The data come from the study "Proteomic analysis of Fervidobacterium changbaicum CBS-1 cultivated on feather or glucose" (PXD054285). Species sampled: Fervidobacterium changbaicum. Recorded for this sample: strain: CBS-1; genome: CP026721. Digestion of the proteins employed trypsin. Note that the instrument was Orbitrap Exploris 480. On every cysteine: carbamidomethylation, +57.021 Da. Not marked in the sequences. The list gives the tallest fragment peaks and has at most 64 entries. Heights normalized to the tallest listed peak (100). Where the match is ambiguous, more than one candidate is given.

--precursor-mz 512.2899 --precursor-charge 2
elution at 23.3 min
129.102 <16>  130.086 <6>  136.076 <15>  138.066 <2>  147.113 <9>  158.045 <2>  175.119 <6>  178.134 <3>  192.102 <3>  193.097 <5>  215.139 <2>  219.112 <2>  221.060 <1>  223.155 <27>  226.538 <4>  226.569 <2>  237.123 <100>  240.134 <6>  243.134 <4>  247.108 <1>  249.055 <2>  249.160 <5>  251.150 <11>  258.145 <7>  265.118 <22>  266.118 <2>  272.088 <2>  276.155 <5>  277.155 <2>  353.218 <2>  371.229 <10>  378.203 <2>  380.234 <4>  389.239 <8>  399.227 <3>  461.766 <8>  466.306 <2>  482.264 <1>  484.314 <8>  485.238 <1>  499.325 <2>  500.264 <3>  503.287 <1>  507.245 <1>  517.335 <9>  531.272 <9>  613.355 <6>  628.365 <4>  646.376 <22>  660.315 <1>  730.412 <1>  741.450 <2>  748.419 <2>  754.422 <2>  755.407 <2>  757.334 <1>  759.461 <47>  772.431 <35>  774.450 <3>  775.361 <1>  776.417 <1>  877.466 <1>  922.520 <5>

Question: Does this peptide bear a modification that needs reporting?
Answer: The answer is no.

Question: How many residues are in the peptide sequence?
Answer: 8 amino acid residues.

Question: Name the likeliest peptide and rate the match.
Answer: TYIEKIEK
Reliability: high

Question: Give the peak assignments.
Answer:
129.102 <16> [y1-18]  130.086 <6> [y1-17]  136.076 <15> [imm(Y)]  138.066 <2> [unknown]  147.113 <9> [y1]  158.045 <2> [unknown]  175.119 <6> [unknown]  178.134 <3> [unknown]  192.102 <3> [unknown]  193.097 <5> [unknown]  215.139 <2> [internal-IE-28]  219.112 <2> [unknown]  221.060 <1> [unknown]  223.155 <27> [unknown]  226.538 <4> [unknown]  226.569 <2> [unknown]  237.123 <100> [a2]  240.134 <6> [unknown]  243.134 <4> [internal-IE]  247.108 <1> [b2-18]  249.055 <2> [unknown]  249.160 <5> [internal-YI-28]  251.150 <11> [unknown]  258.145 <7> [y2-18]  265.118 <22> [b2]  266.118 <2> [unknown]  272.088 <2> [unknown]  276.155 <5> [y2]  277.155 <2> [internal-YI]  353.218 <2> [unknown]  371.229 <10> [y3-18]  378.203 <2> [b3]  380.234 <4> [y6^2+]  389.239 <8> [y3]  399.227 <3> [unknown]  461.766 <8> [y7^2+]  466.306 <2> [unknown]  482.264 <1> [unknown]  484.314 <8> [internal-IEKI]  485.238 <1> [unknown]  499.325 <2> [y4-18]  500.264 <3> [unknown]  503.287 <1> [p-18^2+]  507.245 <1> [b4]  517.335 <9> [y4]  531.272 <9> [unknown]  613.355 <6> [unknown]  628.365 <4> [y5-18]  646.376 <22> [y5]  660.315 <1> [unknown]  730.412 <1> [b6-18]  741.450 <2> [y6-18]  748.419 <2> [b6]  754.422 <2> [unknown]  755.407 <2> [unknown]  757.334 <1> [unknown]  759.461 <47> [y6]  772.431 <35> [unknown]  774.450 <3> [unknown]  775.361 <1> [unknown]  776.417 <1> [unknown]  877.466 <1> [b7]  922.520 <5> [y7]